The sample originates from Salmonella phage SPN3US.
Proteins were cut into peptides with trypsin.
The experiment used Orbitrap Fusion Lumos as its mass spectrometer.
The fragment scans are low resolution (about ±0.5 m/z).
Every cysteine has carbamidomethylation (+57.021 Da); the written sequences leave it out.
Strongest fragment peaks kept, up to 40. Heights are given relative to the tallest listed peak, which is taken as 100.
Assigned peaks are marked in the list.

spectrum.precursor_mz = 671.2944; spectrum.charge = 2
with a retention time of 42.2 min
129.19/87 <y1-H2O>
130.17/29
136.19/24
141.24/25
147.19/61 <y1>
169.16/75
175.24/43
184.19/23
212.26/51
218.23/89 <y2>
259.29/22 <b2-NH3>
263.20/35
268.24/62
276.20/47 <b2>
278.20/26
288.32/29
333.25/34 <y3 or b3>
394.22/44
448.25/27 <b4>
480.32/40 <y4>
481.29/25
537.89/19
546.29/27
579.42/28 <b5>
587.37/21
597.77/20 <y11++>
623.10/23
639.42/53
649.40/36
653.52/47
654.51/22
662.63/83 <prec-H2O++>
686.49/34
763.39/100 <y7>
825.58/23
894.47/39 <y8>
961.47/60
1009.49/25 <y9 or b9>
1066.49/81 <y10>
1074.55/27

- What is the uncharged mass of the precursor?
  Computed: 1340.574 Da. Method: (m/z − 1.00728) × 2.

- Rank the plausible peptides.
  M(ox)KGDMPADFDAK 0.99